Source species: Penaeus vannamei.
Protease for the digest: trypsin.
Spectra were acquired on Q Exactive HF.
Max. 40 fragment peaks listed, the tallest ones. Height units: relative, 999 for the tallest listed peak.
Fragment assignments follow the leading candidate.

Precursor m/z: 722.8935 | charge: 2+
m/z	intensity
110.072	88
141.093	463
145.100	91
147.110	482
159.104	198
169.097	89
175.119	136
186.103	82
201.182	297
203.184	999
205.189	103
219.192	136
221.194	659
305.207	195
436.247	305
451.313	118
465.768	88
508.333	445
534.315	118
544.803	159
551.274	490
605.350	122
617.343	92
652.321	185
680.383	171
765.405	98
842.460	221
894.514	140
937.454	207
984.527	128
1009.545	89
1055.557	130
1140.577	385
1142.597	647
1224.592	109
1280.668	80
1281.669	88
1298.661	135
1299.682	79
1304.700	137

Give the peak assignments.
ion	m/z
y1	451.313
y2	508.333
y4	680.383
y6	894.514
y7	1009.545
b1	436.247
b2	551.274
b3	652.321
b4	765.405
b6	937.454
y3-H2O	605.350
tag ion	305.207

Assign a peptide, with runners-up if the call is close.
[+304.2054]-MDTLGDGK[+304.2054]
Conf.: 99%
Could also be: none

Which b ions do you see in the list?
b1, b2, b3, b4 and b6.